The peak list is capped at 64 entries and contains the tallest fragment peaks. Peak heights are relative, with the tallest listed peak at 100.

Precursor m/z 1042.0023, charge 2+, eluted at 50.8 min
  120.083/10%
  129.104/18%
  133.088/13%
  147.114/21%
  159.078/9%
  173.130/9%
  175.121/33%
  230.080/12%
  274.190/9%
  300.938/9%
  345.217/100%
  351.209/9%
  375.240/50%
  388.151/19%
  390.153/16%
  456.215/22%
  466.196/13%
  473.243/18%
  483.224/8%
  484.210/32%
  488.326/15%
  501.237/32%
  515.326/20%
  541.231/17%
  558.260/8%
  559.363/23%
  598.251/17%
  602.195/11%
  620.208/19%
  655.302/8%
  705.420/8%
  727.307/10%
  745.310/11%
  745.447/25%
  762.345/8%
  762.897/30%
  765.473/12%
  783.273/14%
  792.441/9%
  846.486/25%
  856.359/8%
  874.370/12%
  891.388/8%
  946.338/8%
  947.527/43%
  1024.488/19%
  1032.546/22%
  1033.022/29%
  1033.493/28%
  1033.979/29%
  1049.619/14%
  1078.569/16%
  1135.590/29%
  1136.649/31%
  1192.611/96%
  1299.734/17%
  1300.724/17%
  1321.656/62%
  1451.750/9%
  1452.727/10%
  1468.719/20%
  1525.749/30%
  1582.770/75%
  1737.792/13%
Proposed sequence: GTDNLGGFEGGMTTGEAITVR
ID confidence: 99%
Modifications: none
Molecular formula: C86H139N25O33S
Monoisotopic mass: 2081.9688 Da
Explained intensity: 55%
Bonds covered: 16 of 20
Observed mass: 2081.990 Da
Order taken from the database: G1-T2, D3-N4, T14-E16
Explained peaks:
- y1 +R, 175.121
- y2 +V, 274.190
- y3 +T, 375.240
- y4 +I, 488.326
- y5 +A, 559.363
- y8 +TGE, 846.486
- y9 +T, 947.527
- y10 +M, 1078.569
- y11 +G, 1135.590
- y12 +G, 1192.611
- y13 +E, 1321.656
- y14 +F, 1468.719
- y15 +G, 1525.749
- y16 +G, 1582.770
- b2 +GT, 159.078
- b4 +DN, 388.151
- b5 +L, 501.237
- b6 +G, 558.260
- b8 +GF, 762.345
- b9 +E, 891.388
- b5-H2O, 483.224
- b5-NH3, 484.210
- b6-NH3, 541.231
- b7-NH3, 598.251
- b9-NH3, 874.370
- a5, 473.243
- p-NH3++, 1033.493
- internal-DN, 230.080
- imm. F, 120.083

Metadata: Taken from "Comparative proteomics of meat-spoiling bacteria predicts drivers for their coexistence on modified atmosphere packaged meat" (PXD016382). The sample: material: bacterial cells; medium: meat simulation medium; time: exponential growth phase. The enzyme used for digestion was trypsin. Spectra from Q Exactive HF-X, fragmentation method HCD.